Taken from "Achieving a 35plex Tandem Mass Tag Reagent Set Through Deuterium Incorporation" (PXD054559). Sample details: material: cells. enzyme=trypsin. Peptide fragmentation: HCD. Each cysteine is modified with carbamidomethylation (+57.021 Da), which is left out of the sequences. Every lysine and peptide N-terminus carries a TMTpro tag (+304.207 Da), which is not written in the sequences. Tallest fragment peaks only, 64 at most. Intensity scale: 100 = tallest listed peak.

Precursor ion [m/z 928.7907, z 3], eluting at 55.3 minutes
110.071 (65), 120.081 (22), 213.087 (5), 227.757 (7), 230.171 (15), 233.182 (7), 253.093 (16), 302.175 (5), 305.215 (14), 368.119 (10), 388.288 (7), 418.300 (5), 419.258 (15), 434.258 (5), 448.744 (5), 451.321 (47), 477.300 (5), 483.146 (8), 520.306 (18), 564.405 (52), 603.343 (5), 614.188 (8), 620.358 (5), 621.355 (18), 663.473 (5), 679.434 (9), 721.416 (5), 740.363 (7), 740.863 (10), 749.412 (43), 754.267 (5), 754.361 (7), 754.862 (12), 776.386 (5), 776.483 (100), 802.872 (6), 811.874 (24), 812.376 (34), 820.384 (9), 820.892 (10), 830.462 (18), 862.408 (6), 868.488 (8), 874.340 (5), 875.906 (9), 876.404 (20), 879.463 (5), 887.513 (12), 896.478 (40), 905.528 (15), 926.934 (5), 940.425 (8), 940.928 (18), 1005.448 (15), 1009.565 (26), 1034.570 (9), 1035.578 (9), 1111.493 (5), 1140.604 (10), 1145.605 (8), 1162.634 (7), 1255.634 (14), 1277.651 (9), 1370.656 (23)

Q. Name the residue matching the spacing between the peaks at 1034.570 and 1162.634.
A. That is a gap of 128.064, so it matches glutamine (Q) (residue mass 128.059).

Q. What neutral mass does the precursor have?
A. A neutral mass of 2783.350 Da follows from (m/z − 1.00728) × 3.

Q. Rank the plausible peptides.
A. NTTQFLMDDHDQEEPDLK, 0.99

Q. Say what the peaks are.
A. 110.071 (imm H); 120.081 (imm F); 213.087 (int. PD); 253.093 (int. DH); 305.215 (whole tag); 368.119 (int. DDH); 419.258 (b1); 451.321 (y1); 483.146 (int. DDHD); 520.306 (b2); 564.405 (y2); 603.343 (b3-H2O); 621.355 (b3); 679.434 (y3); 721.416 (a4); 749.412 (b4); 754.361 (b10^2); 754.862 (b10^2 isotope); 776.483 (y4); 802.872 (b11-H2O^2); 811.874 (b11^2); 812.376 (b11^2 isotope); 868.488 (a5); 875.906 (b12^2); 879.463 (b5-NH3); 887.513 (y5-H2O); 896.478 (b5); 905.528 (y5); 940.425 (b13^2); 1009.565 (b6); 1034.570 (y6); 1035.578 (y6 isotope); 1140.604 (b7); 1145.605 (y7-NH3); 1162.634 (y7); 1255.634 (b8); 1277.651 (y8); 1370.656 (b9)

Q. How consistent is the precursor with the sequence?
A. Compared with the calculated m/z (928.7929), the error amounts to -2.4 ppm.